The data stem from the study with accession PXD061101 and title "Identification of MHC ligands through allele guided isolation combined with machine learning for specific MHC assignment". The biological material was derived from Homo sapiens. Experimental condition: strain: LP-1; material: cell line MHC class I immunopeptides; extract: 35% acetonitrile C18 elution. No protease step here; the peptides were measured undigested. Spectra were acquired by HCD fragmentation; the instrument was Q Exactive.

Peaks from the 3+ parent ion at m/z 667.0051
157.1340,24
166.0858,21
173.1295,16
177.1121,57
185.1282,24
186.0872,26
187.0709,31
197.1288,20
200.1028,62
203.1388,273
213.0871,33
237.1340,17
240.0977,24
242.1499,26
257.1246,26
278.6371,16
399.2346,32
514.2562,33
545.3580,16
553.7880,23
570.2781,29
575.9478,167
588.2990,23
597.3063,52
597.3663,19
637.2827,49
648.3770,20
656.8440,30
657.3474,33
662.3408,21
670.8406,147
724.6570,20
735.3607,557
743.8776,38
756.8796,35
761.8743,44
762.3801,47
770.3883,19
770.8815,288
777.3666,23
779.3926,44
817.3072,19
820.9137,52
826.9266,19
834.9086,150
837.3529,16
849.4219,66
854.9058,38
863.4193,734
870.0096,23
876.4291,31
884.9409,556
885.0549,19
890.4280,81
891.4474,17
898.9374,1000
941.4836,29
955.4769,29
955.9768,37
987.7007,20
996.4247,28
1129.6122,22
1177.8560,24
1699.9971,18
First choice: RLEEFGRFASFEAQGALA
How sure: 0.99
Modifications: none
Elemental formula: C90H135N25O27
Matched intensity: 67%
Cleavages seen: 10 of 17
Protein: HLA class II histocompatibility antigen, DR alpha chain (HLA-DRA, P01903)
Residues: 69-86
Measured neutral mass: 1997.993 Da
Stretches of unproven order: R1-E3, E4-A9
What each peak is:
y2-H2O	185.1282
int QG	186.0872
int AQ	200.1028
y2	203.1388
int GAL	242.1499
int AQG	257.1246
b3	399.2346
b9²⁺	553.7880
b10-H2O²⁺	588.2990
b10²⁺	597.3063
b11²⁺	670.8406
b12²⁺	735.3607
b13-H2O²⁺	761.8743
b13-H2O²⁺ isotope	762.3801
b13²⁺	770.8815
b14²⁺	834.9086
b15-NH3²⁺	854.9058
b15²⁺	863.4193
b16-NH3²⁺	890.4280
b16²⁺	898.9374
b17²⁺	955.4769
b17²⁺ isotope	955.9768